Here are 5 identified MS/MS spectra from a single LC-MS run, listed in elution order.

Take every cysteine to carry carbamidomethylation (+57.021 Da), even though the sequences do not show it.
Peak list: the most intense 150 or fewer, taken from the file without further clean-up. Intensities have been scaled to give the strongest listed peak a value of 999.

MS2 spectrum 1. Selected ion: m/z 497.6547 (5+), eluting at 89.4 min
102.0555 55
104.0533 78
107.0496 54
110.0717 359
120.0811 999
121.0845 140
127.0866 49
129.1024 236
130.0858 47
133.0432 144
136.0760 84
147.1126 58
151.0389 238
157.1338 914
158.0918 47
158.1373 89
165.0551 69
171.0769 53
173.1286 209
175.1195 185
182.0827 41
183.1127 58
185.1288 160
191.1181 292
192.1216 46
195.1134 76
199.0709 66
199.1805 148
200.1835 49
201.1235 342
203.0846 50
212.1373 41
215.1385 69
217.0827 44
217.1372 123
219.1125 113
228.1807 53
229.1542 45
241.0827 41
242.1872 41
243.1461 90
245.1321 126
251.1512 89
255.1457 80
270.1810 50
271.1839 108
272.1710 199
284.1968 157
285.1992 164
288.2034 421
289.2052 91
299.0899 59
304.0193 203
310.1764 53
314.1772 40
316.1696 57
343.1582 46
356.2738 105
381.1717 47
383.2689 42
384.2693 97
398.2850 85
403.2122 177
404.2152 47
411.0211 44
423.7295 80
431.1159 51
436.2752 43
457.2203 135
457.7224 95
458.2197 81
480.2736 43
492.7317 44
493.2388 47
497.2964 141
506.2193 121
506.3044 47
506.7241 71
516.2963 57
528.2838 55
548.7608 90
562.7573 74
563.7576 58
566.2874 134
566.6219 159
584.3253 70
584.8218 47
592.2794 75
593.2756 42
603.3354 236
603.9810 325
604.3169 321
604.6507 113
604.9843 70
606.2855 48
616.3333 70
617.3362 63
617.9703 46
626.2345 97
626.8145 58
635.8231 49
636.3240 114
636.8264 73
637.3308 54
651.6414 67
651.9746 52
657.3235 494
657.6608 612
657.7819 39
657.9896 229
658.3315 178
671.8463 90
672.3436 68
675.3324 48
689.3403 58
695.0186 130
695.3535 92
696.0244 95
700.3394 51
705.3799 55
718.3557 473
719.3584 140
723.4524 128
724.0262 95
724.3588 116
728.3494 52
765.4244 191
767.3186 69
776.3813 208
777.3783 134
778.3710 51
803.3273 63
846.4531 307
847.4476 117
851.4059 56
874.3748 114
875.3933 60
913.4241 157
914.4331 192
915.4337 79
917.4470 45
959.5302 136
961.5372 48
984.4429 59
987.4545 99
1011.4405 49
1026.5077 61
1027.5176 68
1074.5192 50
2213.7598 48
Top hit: AIESLCLDREEAHLKDSIMPR as its M+1 isotope, 0.99
Fragment assignments: 157.1338 (a2) | 657.6608 (y16³⁺ M+1) | 657.3235 (y16³⁺) | 718.3557 (y6) | 110.0717 (immonium H) | 603.9810 (y15³⁺) | 604.3169 (y15³⁺ M+1) | 846.4531 (y7) | 603.3354 (y5) | 657.9896 (y16³⁺ M+2) | 272.1710 (y2) | 175.1195 (y1) | 403.2122 (y3) | 185.1288 (b2) | 566.6219 (y14³⁺ M+1) | 133.0432 (immonium C(cam)) | 719.3584 (y6 M+1) | 959.5302 (y8) | 566.2874 (y14³⁺) | 695.0186 (y17³⁺) | 724.3588 (y18³⁺ M+1) | 604.6507 (y15³⁺ M+2) | 724.0262 (y18³⁺) | 695.3535 (y17³⁺ M+1) | 158.1373 (a2 M+1) | 255.1457 (y2-NH3) | 423.7295 (y7²⁺) | 104.0533 (immonium M) | 584.3253 (y10²⁺) | 604.9843 (y15³⁺ M+3) | 516.2963 (y4) | 102.0555 (immonium E) | 700.3394 (y6-H2O) | 158.0918 (y1-NH3) | 404.2152 (y3 M+1) | 584.8218 (y10²⁺ M+1) | 480.2736 (y8²⁺)

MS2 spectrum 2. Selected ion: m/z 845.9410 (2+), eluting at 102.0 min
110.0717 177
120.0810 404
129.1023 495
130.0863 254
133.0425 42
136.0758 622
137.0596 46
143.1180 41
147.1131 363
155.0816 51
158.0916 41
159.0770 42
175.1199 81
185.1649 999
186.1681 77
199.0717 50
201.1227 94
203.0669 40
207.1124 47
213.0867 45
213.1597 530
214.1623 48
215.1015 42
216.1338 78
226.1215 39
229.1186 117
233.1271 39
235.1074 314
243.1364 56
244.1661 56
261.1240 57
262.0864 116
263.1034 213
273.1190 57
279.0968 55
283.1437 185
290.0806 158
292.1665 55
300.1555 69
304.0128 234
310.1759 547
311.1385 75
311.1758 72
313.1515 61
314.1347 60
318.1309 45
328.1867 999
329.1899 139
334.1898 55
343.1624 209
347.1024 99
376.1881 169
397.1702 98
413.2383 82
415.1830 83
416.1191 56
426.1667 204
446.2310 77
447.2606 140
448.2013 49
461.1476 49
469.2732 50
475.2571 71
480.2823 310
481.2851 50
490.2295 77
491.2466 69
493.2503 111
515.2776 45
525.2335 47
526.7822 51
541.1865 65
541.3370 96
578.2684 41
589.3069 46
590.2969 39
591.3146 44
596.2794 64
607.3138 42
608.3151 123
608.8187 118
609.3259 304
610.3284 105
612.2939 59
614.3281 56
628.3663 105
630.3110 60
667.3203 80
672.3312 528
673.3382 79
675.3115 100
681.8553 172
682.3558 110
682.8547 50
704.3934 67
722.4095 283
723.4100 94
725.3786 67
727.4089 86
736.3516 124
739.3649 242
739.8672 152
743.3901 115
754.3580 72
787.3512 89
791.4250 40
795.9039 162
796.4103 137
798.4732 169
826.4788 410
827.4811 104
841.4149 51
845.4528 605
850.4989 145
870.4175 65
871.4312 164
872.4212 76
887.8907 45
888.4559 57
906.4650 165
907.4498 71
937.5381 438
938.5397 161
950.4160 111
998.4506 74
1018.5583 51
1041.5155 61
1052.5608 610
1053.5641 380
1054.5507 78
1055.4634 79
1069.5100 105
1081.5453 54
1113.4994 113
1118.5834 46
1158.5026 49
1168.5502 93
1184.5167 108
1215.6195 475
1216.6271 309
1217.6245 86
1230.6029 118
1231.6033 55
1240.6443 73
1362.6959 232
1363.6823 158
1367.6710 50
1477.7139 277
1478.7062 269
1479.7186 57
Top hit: VLDFYDSKLEGLYK as its M+1 isotope, 0.99
Fragment assignments: 185.1649 (a2) | 328.1867 (b3) | 136.0758 (immonium Y) | 1052.5608 (y9) | 310.1759 (y2) | 213.1597 (b2) | 129.1023 (y1-H2O) | 1215.6195 (y10) | 937.5381 (y8) | 120.0810 (immonium F) | 1053.5641 (a9) | 147.1131 (y1) | 235.1074 (internal DF-CO) | 480.2823 (y4) | 1216.6271 (y10 M+1) | 609.3259 (y5) | 722.4095 (y6) | 1477.7139 (y12) | 1478.7062 (y12 M+1) | 130.0863 (y1-NH3) | 739.3649 (y12²⁺) | 1362.6959 (y11) | 263.1034 (internal DF) | 426.1667 (internal DFY) | 283.1437 (internal FY-CO) | 681.8553 (y11²⁺) | 376.1881 (internal LDF) | 795.9039 (y13²⁺) | 938.5397 (y8 M+1) | 1363.6823 (b12-NH3) | 739.8672 (y12²⁺ M+1) | 850.4989 (y7) | 447.2606 (a4) | 329.1899 (b3 M+1) | 796.4103 (y13²⁺ M+1) | 608.3151 (y10²⁺) | 608.8187 (y10²⁺ M+1) | 229.1186 (internal LD) | 682.3558 (y11²⁺ M+1) | 610.3284 (y5 M+1) | 723.4100 (y6 M+1) | 201.1227 (internal LD-CO) | 1217.6245 (y10 M+2) | 413.2383 (internal LEGL) | 216.1338 (internal SK) | 186.1681 (a2 M+1) | 311.1385 (internal FY) | 475.2571 (b4) | 300.1555 (internal LEG) | 704.3934 (y6-H2O) | 1479.7186 (y12 M+2) | 292.1665 (y2-H2O) | 279.0968 (internal YD) | 1081.5453 (b9) | 526.7822 (y9²⁺) | 469.2732 (y8²⁺) | 682.8547 (y11²⁺ M+2) | 481.2851 (y4 M+1) | 214.1623 (b2 M+1) | 591.3146 (y5-H2O) | 203.0669 (internal DS)

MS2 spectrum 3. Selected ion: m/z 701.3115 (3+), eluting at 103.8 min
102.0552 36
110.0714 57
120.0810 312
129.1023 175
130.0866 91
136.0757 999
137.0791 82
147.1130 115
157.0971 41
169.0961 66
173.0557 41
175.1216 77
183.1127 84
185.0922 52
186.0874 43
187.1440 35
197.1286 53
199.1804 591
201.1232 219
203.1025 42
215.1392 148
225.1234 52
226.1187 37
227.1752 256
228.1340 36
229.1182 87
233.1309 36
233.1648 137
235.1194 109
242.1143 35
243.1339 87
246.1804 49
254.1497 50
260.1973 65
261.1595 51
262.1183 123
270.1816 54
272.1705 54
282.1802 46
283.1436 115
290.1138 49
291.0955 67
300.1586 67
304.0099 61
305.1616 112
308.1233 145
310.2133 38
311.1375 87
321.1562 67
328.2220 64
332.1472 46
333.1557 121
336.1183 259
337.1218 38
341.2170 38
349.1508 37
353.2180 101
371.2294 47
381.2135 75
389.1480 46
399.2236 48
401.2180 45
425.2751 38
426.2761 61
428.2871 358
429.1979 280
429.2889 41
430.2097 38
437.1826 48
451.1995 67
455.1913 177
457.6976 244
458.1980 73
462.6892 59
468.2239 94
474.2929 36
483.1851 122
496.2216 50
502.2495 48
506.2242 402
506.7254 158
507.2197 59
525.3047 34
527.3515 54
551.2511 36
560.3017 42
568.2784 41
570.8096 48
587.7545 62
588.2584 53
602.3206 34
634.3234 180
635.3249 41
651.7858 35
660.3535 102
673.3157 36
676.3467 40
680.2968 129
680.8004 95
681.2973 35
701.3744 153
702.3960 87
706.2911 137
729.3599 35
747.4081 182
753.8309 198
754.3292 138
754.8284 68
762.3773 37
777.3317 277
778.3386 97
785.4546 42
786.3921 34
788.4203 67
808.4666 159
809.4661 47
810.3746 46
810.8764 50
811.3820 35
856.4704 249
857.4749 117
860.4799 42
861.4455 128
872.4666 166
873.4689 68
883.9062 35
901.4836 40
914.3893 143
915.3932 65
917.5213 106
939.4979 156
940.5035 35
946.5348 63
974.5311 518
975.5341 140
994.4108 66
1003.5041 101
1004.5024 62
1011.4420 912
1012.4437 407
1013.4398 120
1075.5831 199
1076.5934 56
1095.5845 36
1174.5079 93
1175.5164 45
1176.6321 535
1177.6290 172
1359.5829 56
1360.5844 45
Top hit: N[+0.9840]GYFIFGGAYPHANCQER, 0.98
Fragment assignments: 136.0757 (immonium Y) | 1011.4420 (y8) | 1012.4437 (y8 M+1) | 506.2242 (y8²⁺) | 120.0810 (immonium F) | 777.3317 (y6) | 336.1183 (b3) | 457.6976 (y7²⁺) | 753.8309 (y13²⁺) | 455.1913 (a4) | 506.7254 (y8²⁺ M+1) | 308.1233 (a3) | 914.3893 (y7) | 754.3292 (y13²⁺ M+1) | 706.2911 (y5) | 680.2968 (y12²⁺) | 262.1183 (internal FGG) | 483.1851 (b4) | 333.1557 (internal FGGA) | 1013.4398 (y8 M+2) | 778.3386 (y6 M+1) | 680.8004 (y12²⁺ M+1) | 1174.5079 (y9) | 137.0791 (immonium Y M+1) | 175.1216 (y1) | 458.1980 (y7²⁺ M+1) | 754.8284 (y13²⁺ M+2) | 994.4108 (y8-NH3) | 915.3932 (y7 M+1) | 587.7545 (y9²⁺) | 110.0714 (immonium H) | 1359.5829 (y12) | 588.2584 (y9²⁺ M+1) | 810.8764 (y14²⁺ M+1) | 810.3746 (y14²⁺) | 1360.5844 (y12 M+1) | 1175.5164 (y9 M+1) | 186.0874 (internal GGA) | 173.0557 (b2) | 337.1218 (b3 M+1) | 349.1508 (internal GGAY) | 102.0552 (immonium E) | 681.2973 (y12²⁺ M+2) | 811.3820 (y14²⁺ M+2) | 883.9062 (y15²⁺) | 651.7858 (y11²⁺)

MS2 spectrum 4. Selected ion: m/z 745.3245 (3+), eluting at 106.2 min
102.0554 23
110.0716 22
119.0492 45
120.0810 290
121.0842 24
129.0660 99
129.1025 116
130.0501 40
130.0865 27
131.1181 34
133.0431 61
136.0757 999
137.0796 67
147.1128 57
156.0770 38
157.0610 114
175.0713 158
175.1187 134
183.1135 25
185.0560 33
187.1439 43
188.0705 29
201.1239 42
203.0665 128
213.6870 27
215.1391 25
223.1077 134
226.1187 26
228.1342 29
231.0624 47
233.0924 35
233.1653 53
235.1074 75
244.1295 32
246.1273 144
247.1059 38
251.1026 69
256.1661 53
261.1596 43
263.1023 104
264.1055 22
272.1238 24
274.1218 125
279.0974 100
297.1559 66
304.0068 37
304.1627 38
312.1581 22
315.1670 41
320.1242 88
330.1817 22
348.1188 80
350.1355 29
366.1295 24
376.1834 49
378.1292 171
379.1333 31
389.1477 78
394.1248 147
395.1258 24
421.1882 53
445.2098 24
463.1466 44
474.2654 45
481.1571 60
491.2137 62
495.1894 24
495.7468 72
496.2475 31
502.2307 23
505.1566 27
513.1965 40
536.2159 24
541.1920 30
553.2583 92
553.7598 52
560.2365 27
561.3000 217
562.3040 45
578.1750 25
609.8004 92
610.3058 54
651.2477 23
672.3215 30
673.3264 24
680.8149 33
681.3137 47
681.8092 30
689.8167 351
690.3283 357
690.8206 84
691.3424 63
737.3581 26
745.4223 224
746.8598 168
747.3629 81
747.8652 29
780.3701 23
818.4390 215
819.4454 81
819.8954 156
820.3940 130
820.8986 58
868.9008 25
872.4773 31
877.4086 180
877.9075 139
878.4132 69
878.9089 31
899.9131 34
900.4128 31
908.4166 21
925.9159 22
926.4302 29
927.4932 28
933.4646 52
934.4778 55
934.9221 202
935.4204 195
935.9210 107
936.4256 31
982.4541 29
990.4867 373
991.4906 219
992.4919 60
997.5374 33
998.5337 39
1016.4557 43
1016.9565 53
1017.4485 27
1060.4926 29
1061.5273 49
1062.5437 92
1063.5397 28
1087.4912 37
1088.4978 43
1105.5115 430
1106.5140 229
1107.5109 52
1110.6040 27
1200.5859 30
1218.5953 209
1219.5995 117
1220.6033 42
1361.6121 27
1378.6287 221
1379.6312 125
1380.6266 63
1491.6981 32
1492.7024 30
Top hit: N[+0.9840]SYDDFLCIDGDKESGIER, 0.98
Fragment assignments: 136.0757 (immonium Y) | 1105.5115 (y10) | 990.4867 (y9) | 689.8167 (y12²⁺) | 120.0810 (immonium F) | 1106.5140 (y10 M+1) | 1378.6287 (y12) | 991.4906 (y9 M+1) | 561.3000 (y5) | 818.4390 (y7) | 1218.5953 (y11) | 934.9221 (y16²⁺) | 935.4204 (y16²⁺ M+1) | 877.4086 (y15²⁺) | 378.1292 (internal DDF) | 175.0713 (a2) | 819.8954 (y14²⁺) | 394.1248 (internal YDD) | 246.1273 (internal LC-CO) | 877.9075 (y15²⁺ M+1) | 175.1187 (y1) | 223.1077 (internal SY-CO) | 820.3940 (y14²⁺ M+1) | 203.0665 (b2) | 274.1218 (internal LC) | 1379.6312 (y12 M+1) | 1219.5995 (y11 M+1) | 935.9210 (y16²⁺ M+2) | 263.1023 (internal DF) | 279.0974 (internal YD) | 609.8004 (y11²⁺) | 553.2583 (y10²⁺) | 819.4454 (y7 M+1) | 348.1188 (b3-H2O) | 389.1477 (internal CID) | 235.1074 (internal DF-CO) | 495.7468 (y9²⁺) | 878.4132 (y15²⁺ M+2) | 251.1026 (internal SY) | 137.0796 (immonium Y M+1) | 1380.6266 (y12 M+2) | 491.2137 (internal DDFL) | 133.0431 (immonium C(cam)) | 992.4919 (y9 M+2) | 481.1571 (b4) | 820.8986 (y14²⁺ M+2) | 610.3058 (y11²⁺ M+1) | 233.1653 (internal FL-CO) | 421.1882 (internal FLC) | 1016.9565 (y17²⁺ M+1) | 1107.5109 (y10 M+2) | 933.4646 (y8) | 553.7598 (y10²⁺ M+1) | 231.0624 (internal DD) | 681.3137 (y12-H2O²⁺ M+1) | 474.2654 (y4) | 562.3040 (y5 M+1) | 463.1466 (b4-H2O) | 1088.4978 (y10-NH3) | 1016.4557 (y17²⁺) | 261.1596 (internal FL) | 1220.6033 (y11 M+2) | 304.1627 (y2) | 1087.4912 (y10-H2O) | 233.0924 (internal SY-H2O) | 680.8149 (y12-H2O²⁺) | 185.0560 (b2-H2O) | 1491.6981 (y13) | 244.1295 (internal DK) | 496.2475 (y9²⁺ M+1) | 936.4256 (y16²⁺ M+3) | 379.1333 (internal DDF M+1) | 878.9089 (y15²⁺ M+3) | 681.8092 (y12-H2O²⁺ M+2) | 1200.5859 (y11-H2O) | 1492.7024 (y13 M+1) | 541.1920 (internal YDDF) | 1361.6121 (y12-NH3) | 737.3581 (y13-H2O²⁺) | 578.1750 (b5-H2O) | 868.9008 (y15-NH3²⁺) | 366.1295 (b3) | 395.1258 (internal YDD M+1) | 121.0842 (immonium F M+1) | 536.2159 (internal DFLC) | 502.2307 (internal LCID) | 102.0554 (immonium E) | 925.9159 (y16-H2O²⁺) | 264.1055 (internal DF M+1)

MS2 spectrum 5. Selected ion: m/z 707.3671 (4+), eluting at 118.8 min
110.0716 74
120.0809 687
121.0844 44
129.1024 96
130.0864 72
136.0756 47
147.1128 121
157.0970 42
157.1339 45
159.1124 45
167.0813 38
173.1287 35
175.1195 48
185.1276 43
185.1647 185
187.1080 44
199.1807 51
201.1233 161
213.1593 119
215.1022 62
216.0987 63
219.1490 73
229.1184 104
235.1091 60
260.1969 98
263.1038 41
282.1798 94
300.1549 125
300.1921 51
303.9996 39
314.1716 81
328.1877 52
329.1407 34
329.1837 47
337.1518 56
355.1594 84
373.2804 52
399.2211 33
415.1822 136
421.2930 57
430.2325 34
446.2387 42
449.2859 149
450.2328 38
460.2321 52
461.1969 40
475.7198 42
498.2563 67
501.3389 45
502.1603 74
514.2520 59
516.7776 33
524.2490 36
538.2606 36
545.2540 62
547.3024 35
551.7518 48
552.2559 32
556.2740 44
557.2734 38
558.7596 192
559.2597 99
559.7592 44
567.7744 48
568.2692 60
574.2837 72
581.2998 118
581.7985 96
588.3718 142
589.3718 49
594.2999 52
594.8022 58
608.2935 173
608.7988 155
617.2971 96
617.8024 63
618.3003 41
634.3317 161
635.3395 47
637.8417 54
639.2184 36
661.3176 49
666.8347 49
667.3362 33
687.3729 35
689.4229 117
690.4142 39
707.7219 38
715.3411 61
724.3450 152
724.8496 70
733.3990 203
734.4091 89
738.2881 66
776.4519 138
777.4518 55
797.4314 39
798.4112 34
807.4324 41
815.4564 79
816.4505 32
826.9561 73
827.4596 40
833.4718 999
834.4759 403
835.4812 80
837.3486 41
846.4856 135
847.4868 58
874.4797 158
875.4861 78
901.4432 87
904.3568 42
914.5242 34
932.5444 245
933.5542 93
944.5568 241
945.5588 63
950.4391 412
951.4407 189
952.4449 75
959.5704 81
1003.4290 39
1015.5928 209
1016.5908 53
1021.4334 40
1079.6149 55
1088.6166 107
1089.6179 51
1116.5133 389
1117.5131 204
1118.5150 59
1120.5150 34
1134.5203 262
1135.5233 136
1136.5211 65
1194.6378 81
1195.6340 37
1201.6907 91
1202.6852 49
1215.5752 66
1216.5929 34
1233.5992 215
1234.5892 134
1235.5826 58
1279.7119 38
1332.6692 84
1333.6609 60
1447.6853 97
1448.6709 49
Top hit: IVVHPECDPSVVDLADFVGSTSQIIK as its M+1 isotope, 0.99
Fragment assignments: 833.4718 (y8) | 120.0809 (immonium F) | 950.4391 (b8) | 834.4759 (y8 M+1) | 1116.5133 (b10-H2O) | 1134.5203 (b10) | 932.5444 (y9) | 1233.5992 (b11) | 1117.5131 (b10-H2O M+1) | 558.7596 (b10-H2O²⁺) | 951.4407 (b8 M+1) | 185.1647 (a2) | 608.2935 (b11-H2O²⁺) | 201.1233 (internal DL-CO) | 608.7988 (b11-H2O²⁺ M+1) | 724.3450 (b13²⁺) | 449.2859 (b4) | 588.3718 (y5) | 776.4519 (y7) | 1135.5233 (b10 M+1) | 415.1822 (internal DLAD) | 300.1549 (internal DLA) | 147.1128 (y1) | 213.1593 (b2) | 689.4229 (y6) | 229.1184 (internal DL) | 559.2597 (b10-H2O²⁺ M+1) | 260.1969 (y2) | 1447.6853 (b13) | 129.1024 (y1-H2O) | 617.2971 (b11²⁺) | 933.5542 (y9 M+1) | 1332.6692 (b12) | 1194.6378 (y11) | 314.1716 (internal VVD) | 835.4812 (y8 M+2) | 815.4564 (y8-H2O) | 952.4449 (b8 M+2) | 110.0716 (immonium H) | 502.1603 (internal PECD) | 130.0864 (y1-NH3) | 724.8496 (b13²⁺ M+1) | 498.2563 (internal PSVVD) | 1215.5752 (b11-H2O) | 1136.5211 (b10 M+2) | 617.8024 (b11²⁺ M+1) | 216.0987 (internal SQ) | 215.1022 (internal VD) | 715.3411 (b13-H2O²⁺) | 1333.6609 (b12 M+1) | 235.1091 (internal DF-CO) | 1118.5150 (b10-H2O M+2) | 421.2930 (a4) | 777.4518 (y7 M+1) | 1079.6149 (y10) | 328.1877 (internal VDL) | 373.2804 (y3) | 666.8347 (b12²⁺) | 589.3718 (y5 M+1) | 329.1837 (internal SQI) | 159.1124 (internal SV-CO) | 157.1339 (internal LA-CO) | 501.3389 (y4) | 121.0844 (immonium F M+1) | 187.1080 (internal SV) | 559.7592 (b10-H2O²⁺ M+2) | 185.1276 (internal LA) | 157.0970 (internal VG) | 475.7198 (b8²⁺) | 618.3003 (b11²⁺ M+2) | 263.1038 (internal DF) | 1195.6340 (y11 M+1) | 524.2490 (b9²⁺) | 430.2325 (internal TSQI) | 914.5242 (y9-H2O) | 667.3362 (b12²⁺ M+1) | 399.2211 (internal VDLA)

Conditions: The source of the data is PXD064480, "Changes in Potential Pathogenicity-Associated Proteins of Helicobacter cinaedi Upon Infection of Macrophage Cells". Taxonomy: Helicobacter cinaedi CCUG 18818 = ATCC BAA-847. Conditions of this sample: strain: ATCC BAA-847. For digestion, trypsin was used. The measurements were made on Q Exactive HF.